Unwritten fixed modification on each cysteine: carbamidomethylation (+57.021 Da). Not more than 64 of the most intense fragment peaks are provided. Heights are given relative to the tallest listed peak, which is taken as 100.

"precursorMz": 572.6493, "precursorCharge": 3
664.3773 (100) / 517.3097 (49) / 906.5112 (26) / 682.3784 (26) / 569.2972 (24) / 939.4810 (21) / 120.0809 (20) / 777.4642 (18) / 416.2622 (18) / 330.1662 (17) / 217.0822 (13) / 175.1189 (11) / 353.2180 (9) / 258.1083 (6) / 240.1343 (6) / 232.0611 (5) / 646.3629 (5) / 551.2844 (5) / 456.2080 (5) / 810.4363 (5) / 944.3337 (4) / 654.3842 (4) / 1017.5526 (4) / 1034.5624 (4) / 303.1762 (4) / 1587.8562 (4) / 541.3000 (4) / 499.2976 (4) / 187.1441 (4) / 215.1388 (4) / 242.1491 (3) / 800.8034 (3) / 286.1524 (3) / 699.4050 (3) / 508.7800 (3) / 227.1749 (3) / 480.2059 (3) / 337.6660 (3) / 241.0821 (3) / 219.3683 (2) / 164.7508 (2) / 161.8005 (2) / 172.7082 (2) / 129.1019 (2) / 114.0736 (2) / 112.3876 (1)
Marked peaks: 175.1189 y1+, 303.1762 y2+, 416.2622 y3+, 517.3097 y4+, 664.3773 y5+, 777.4642 y6+, 906.5112 y7+, 1034.5624 y8+, 240.1343 b2+, 456.2080 b4+, 569.2972 b5+, 682.3784 b6+, 810.4363 b7+, 939.4810 b8+, 286.1524 y2-NH3+, 499.2976 y4-H2O+, 646.3629 y5-H2O+, 508.7800 y8-H2O++, 551.2844 b5-H2O+, 541.3000 a5+, 654.3842 a6+, 187.1441 internal-TL-CO, 215.1388 internal-TL, 217.0822 internal-SE, 227.1749 internal-LI, 242.1491 internal-IQ, 258.1083 internal-QE, 330.1662 internal-SEL, 120.0809 Imm-F
Rank 1: (pyro)-QKSELIQELFTLQR (99%)
Modifications: cyclisation to pyroglutamate on the N-terminus; Chemical formula: C77H126N20O24; Error: +0.4 ppm; Order taken from the database: Q1-K2, S3-E4

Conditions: Sample: Homo sapiens. Proteins were subjected to digestion with trypsin. Method used for fragmentation: HCD.